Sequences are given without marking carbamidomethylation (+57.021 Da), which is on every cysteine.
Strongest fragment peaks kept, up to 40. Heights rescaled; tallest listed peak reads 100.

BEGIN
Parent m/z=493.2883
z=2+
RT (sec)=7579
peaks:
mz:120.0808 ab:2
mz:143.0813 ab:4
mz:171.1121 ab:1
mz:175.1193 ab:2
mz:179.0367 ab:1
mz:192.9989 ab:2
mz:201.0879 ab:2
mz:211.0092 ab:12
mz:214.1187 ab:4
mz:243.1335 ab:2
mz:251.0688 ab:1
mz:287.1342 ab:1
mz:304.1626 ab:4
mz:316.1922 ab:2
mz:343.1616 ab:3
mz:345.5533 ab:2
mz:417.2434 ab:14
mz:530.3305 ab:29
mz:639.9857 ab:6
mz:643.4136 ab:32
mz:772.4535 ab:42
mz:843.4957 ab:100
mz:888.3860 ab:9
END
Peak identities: b1 143.0813; y1 175.1193; internal AE 201.0879; b2 214.1187; internal EL 243.1335; y2-NH3 287.1342; y2 304.1626; b3 343.1616; y3 417.2434; y4 530.3305; y5 643.4136; y6 772.4535; y7 843.4957
Rank 1: [+43.0058]-VAELLLER
Estimated confidence: 0.80
Runners-up: something else, probability 0.20
Precursor neutral mass: 984.562 Da

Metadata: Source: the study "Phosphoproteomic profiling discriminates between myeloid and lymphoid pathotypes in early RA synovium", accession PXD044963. The specimen is from Homo sapiens. Experimental condition: material: synovial tissue biopsy; clinical group: rheumatoid arthritis, myeloid pathotype; treatment: none (treatment-naive); extract: total proteome. Cleavage enzyme: trypsin. Measured on Q Exactive.